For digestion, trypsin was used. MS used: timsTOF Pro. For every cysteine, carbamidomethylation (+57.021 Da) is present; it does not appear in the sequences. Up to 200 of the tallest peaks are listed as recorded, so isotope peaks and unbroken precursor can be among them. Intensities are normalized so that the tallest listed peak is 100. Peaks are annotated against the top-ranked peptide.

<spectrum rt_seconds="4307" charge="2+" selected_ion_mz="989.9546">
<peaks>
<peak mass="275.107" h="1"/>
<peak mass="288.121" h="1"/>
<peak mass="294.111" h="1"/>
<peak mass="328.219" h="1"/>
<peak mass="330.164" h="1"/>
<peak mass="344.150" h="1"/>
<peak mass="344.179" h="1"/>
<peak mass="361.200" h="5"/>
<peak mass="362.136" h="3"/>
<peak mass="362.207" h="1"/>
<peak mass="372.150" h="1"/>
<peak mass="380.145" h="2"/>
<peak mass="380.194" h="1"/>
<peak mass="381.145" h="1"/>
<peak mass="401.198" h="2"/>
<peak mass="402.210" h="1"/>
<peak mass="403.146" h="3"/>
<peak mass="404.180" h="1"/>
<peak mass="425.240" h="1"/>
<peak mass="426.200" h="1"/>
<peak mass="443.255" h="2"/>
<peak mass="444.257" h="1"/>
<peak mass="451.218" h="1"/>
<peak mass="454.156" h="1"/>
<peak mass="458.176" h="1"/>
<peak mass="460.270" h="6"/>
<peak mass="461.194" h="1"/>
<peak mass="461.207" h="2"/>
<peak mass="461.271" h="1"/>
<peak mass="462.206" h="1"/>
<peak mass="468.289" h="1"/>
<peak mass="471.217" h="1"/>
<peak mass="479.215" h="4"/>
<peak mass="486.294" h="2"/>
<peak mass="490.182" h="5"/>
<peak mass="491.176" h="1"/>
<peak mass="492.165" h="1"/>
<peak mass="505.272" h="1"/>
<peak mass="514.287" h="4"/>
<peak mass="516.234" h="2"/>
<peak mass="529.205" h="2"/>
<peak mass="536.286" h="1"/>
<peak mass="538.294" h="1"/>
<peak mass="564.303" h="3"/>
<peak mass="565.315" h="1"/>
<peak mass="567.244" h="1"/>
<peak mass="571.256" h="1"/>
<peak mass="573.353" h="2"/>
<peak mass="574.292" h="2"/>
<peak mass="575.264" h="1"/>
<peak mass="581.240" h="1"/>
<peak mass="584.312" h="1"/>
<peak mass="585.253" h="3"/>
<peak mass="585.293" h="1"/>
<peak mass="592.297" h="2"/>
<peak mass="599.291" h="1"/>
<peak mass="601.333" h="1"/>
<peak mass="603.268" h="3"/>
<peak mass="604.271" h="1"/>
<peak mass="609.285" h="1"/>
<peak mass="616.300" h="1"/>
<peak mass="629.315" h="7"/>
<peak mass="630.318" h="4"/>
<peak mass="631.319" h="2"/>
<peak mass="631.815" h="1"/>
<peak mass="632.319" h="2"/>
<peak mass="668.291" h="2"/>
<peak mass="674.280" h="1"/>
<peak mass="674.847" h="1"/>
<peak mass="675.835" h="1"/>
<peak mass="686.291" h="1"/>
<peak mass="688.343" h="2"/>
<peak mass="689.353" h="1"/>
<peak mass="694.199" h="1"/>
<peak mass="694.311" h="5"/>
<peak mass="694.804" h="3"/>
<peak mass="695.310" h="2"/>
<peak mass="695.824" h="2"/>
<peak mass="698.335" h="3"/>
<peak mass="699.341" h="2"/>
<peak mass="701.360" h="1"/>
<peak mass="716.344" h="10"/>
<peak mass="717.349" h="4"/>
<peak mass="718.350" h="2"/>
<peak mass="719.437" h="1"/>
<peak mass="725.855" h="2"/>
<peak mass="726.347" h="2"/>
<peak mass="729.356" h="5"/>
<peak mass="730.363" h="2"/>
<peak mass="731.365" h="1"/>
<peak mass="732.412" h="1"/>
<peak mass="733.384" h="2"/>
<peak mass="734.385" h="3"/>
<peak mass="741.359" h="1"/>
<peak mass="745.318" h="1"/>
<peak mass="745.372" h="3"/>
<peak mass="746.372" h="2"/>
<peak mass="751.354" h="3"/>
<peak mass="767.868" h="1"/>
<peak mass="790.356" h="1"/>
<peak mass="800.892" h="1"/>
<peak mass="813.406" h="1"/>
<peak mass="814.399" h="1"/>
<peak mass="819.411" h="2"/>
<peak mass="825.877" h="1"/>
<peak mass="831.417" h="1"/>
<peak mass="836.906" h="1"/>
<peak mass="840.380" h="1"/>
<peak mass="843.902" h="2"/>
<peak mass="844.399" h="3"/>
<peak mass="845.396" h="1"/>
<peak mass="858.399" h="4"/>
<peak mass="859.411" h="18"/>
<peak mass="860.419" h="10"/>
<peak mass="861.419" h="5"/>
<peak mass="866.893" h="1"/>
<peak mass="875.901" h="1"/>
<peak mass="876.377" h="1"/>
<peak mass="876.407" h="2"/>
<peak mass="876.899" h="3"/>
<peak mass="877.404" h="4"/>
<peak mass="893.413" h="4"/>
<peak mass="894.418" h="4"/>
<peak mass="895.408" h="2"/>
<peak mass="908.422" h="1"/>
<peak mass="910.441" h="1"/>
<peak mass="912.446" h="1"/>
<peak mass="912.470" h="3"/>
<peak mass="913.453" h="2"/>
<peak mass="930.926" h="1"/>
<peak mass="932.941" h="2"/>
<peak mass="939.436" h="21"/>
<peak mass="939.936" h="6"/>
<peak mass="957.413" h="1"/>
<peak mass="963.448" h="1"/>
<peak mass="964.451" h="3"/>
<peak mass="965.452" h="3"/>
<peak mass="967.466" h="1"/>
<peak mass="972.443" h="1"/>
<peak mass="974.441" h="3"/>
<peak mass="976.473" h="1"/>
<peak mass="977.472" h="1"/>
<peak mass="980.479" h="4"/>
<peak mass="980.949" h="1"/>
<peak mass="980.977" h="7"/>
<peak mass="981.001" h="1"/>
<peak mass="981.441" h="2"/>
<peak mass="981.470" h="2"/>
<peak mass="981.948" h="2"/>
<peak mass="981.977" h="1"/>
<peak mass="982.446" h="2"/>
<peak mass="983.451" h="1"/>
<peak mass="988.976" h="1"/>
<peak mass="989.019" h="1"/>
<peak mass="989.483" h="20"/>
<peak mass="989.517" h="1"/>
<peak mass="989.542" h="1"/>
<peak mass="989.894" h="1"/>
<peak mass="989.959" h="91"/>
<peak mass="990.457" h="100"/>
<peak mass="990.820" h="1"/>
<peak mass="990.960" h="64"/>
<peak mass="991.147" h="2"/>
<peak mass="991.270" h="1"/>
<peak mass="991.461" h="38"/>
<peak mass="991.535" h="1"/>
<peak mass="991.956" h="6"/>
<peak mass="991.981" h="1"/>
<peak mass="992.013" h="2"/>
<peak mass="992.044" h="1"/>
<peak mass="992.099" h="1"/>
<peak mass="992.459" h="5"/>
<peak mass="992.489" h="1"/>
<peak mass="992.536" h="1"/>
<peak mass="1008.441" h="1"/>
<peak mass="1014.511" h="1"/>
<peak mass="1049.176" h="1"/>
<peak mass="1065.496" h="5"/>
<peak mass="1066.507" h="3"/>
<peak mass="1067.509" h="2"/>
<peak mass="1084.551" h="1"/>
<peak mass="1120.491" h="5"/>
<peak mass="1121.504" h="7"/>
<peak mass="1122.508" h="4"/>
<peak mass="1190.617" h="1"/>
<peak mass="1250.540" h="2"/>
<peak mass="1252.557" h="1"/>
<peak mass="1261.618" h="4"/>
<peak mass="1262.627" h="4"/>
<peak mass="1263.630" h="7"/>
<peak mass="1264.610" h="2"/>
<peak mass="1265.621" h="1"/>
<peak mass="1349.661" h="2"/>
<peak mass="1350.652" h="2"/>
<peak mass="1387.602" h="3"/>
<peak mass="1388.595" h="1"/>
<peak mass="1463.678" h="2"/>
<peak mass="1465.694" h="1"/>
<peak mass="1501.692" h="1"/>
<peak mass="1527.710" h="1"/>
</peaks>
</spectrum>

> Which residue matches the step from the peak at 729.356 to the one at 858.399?
The residue mass of glutamate (E) is 129.043, which matches the gap of 129.043.

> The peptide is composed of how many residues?
Number of residues: 15.

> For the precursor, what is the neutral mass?
Computed: 1977.895 Da. Method: (m/z − 1.00728) × 2.

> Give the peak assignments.
* 599.291 = y4
* 859.411 = y6 +PY
* 974.441 = y7 +D
* 1121.504 = y8 +F
* 1250.540 = y9 +E
* 1387.602 = y10 +H
* 694.311 = y10^2
* 843.902 = y13^2 +SVI
* 908.422 = y14^2 +E
* 380.145 = b3 +YES
* 479.215 = b4 +V
* 592.297 = b5 +I
* 729.356 = b6 +H
* 858.399 = b7 +E
* 1120.491 = b9 +FD
* 609.285 = b10^2 +P
* 745.318 = y5-NH3
* 957.413 = y7-NH3
* 275.107 = b2-H2O
* 362.136 = b3-H2O
* 461.207 = b4-H2O
* 574.292 = b5-H2O
* 840.380 = b7-H2O
* 451.218 = a4
* 564.303 = a5
* 701.360 = a6
* 980.949 = p-H2O^2
* 981.441 = p-NH3^2
* 380.194 = internal IHE
* 529.205 = internal HEFD
* 381.145 = b3 M+1
* 462.206 = b4-H2O M+1
* 730.363 = b6 M+1
* 731.365 = b6 M+2
* 844.399 = y13^2 M+1
* 860.419 = y6 M+1
* 861.419 = y6 M+2
* 981.948 = p-NH3^2 M+1
* 982.446 = p-NH3^2 M+2
* 1122.508 = y8 M+1
* 1388.595 = y10 M+1

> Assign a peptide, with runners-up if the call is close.
YESVIHEFDPYFNYR
Probability: 0.99